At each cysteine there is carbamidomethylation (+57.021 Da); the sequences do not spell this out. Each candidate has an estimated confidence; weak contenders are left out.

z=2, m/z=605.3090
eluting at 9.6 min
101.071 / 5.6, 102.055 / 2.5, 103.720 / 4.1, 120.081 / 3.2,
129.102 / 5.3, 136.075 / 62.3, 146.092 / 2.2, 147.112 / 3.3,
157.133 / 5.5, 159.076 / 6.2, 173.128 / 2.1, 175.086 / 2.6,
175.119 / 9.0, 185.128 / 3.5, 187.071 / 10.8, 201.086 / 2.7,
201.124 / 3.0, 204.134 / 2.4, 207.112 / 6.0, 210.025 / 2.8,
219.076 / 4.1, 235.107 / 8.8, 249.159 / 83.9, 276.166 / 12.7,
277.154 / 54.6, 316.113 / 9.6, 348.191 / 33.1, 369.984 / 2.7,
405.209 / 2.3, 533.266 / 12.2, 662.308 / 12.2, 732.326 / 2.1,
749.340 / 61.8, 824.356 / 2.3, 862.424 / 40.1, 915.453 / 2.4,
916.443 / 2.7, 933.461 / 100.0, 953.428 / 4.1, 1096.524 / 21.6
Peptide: IYALSEQETR
Confidence in the match: almost certain
Other contenders: none
Formula: C52H84N14O19
Precursor error: -0.2 ppm
Share of listed intensity explained: 89%
Bonds covered: 9 of 9
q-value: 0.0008
Protein: protein-histidine N-methyltransferase (cnrI, Q55D68)
Location: 384-393
Precursor neutral mass: 1208.603 Da
Order not shown by the fragments: none
Matched peaks:
| m/z | ion |
|---|---|
| 933.46 | y8 |
| 249.16 | a2 |
| 136.08 | Imm-Y |
| 749.34 | y6 |
| 277.15 | b2 |
| 862.42 | y7 |
| 348.19 | b3 |
| 1096.52 | y9 |
| 276.17 | y2 |
| 533.27 | y4 |
| 662.31 | y5 |
| 175.12 | y1 |
| 235.11 | internal YA |
| 207.11 | internal YA-CO |
| 101.07 | Imm-Q |
| 157.13 | internal AL-CO |
| 185.13 | internal AL |
| 201.12 | internal LS |
| 916.44 | b8-H2O |
| 102.06 | Imm-E |
| 915.45 | y8-H2O |
| 405.21 | y3 |
| 173.13 | internal LS-CO |

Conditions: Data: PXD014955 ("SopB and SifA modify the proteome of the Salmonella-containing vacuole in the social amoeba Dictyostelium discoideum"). The study's record names Dictyostelium discoideum and Salmonella enterica subsp. enterica serovar Typhimurium str. 14028S. Recorded for this sample: fraction: gel slice 5. The protease used was trypsin. For these measurements the instrument was Q Exactive and fragmentation was done by HCD.